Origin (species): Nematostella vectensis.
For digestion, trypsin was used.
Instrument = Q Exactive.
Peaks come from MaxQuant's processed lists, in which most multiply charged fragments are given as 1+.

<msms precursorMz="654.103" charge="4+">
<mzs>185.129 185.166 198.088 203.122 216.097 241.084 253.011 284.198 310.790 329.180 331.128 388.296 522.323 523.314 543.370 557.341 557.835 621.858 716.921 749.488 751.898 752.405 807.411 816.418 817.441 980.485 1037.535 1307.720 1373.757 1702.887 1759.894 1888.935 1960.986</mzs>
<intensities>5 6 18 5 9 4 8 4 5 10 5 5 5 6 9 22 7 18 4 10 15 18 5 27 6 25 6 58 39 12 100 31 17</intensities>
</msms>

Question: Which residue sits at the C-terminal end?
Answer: R (arginine).

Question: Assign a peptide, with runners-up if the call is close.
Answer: GSALVILAEGAEEMEAVITADVLRR (confidence 0.99)

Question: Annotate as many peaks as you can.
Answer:
1759.894 → y16
1373.757 → y12
1888.935 → y17
816.418 → y14++
980.485 → y18++
557.341 → y10++
621.858 → y11++
752.405 → y13++ isotope
198.088 → b3-H2O
751.898 → y13++
1702.887 → y15
329.180 → b4
543.370 → y4
216.097 → b3
523.314 → b6-H2O
185.129 → int(AL)
807.411 → y14-H2O++
284.198 → int(ALV)

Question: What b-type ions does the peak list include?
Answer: b3 and b4.

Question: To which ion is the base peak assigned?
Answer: m/z 1759.894 corresponds to y16, i.e. the last 16 residues (GAEEMEAVITADVLRR), charge 1+.